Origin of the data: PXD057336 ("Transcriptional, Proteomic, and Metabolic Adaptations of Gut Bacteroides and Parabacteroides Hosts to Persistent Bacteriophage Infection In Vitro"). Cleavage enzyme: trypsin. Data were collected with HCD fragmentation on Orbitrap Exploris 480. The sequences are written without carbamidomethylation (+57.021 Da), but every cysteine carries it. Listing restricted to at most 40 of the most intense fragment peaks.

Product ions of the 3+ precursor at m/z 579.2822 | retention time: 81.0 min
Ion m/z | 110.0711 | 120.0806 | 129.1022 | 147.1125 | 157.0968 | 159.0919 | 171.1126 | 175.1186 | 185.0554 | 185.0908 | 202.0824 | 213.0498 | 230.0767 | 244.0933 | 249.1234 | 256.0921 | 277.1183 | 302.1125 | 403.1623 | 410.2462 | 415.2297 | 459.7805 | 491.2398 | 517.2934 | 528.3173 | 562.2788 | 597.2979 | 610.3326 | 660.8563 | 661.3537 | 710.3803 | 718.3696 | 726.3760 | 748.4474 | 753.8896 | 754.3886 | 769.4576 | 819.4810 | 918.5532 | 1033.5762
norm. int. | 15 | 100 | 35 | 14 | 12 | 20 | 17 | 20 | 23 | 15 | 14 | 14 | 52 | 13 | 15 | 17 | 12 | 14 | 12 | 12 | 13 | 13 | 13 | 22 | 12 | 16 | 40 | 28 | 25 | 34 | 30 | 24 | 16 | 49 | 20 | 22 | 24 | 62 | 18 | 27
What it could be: {"DNADTWDVAGFIQKR": "99%"}
Mods: none; Monoisotopic mass: 1734.8325 Da; Precursor mass error: -4.5 ppm; Intensity explained: 65%; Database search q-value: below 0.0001
Identified fragments:
ion	m/z
F immonium	120.0806
W immonium	159.0919
int VA	171.1126
y1	175.1186
a2	202.0824
b2-NH3	213.0498
b2	230.0767
int WD	302.1125
int DTW	403.1623
y7++	410.2462
y8++	459.7805
y9++	517.2934
y10++	610.3326
y11++	660.8563
y11++ M+1	661.3537
y12++	718.3696
y6	748.4474
y13++	753.8896
y13++ M+1	754.3886
y7	819.4810
y8	918.5532
y9	1033.5762